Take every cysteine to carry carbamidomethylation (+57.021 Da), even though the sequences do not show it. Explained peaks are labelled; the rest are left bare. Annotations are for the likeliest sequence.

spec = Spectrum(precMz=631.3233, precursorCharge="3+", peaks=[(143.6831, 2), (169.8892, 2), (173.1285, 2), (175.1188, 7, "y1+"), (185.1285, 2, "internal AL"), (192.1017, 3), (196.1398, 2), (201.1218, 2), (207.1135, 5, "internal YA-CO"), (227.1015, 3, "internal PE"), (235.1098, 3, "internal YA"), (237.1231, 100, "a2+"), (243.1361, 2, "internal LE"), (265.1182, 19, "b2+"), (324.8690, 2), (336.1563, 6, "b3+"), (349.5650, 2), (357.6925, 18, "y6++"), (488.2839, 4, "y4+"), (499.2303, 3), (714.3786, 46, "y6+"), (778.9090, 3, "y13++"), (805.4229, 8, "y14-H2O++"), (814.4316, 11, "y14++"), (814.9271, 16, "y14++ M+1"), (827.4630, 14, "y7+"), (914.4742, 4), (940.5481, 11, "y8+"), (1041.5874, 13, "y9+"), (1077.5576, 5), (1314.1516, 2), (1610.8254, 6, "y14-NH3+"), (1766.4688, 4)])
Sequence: TYAYTNHTLLPEALER
How sure: 99%
Modified residues: none
Elemental formula: C85H130N22O27
Calculated mass: 1890.9476 Da
Explained intensity: 89%
Species: Caenorhabditis elegans
Neutral mass: 1890.948 Da

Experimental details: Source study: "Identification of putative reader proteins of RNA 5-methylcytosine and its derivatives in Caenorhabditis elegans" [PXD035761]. This sample is of Caenorhabditis elegans origin. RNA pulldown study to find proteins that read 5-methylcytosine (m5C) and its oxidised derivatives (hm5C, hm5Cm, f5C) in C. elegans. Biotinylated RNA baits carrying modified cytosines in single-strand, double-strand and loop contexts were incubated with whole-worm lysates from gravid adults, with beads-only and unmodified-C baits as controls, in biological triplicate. Experimental condition: material: whole worm lysate, RNA bait pulldown; time: gravid adult; medium: NGM plates with E. coli HB101. Digest: trypsin. Spectrometer: Q Exactive. Multiply charged fragments may be listed at their singly charged m/z, since the data were charge-deconvoluted.